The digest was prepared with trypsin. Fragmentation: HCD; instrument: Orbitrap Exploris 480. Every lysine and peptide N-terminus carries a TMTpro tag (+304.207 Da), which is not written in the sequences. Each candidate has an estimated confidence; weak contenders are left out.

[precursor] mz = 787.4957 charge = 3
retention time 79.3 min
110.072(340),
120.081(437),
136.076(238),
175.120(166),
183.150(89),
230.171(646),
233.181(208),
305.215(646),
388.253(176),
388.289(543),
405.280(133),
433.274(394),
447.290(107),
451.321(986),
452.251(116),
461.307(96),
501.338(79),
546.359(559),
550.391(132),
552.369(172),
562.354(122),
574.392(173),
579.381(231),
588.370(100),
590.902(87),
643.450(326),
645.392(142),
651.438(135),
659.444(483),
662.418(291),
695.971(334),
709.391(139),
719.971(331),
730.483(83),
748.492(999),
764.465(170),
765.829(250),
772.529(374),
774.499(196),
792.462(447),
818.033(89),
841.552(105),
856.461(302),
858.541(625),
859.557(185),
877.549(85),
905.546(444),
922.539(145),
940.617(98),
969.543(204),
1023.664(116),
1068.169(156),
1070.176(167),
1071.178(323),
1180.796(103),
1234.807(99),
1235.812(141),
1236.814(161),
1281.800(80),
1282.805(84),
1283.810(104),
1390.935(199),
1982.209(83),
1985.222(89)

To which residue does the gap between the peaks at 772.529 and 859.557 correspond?
The distance between the peaks is 87.028, which fits the residue mass of serine (S), 87.032.

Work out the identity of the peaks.
ion	m/z
y1	451.321
y2	579.381
y5	922.539
b1	433.274
b2	546.359
b3	659.444
b4	772.529
b5	859.557
b7^2+	719.971
b9^2+	818.033
y2-17	562.354
y3-64	662.418
y3-17	709.391
y5-64	858.541
b5-18	841.552
a1	405.280
int. SFKP	764.465
immonium F	120.081
tag ion	305.215

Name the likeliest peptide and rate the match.
QLLLSFKPVM[Oxidation]QK (prob. 99%)
Likely also present: M[Oxidation]LSGFIPLKPTVK [z=3] - y2 550.391, y3 651.438, y4 748.492, b5 856.461, b6 969.543, y5 1180.796, y7 1390.935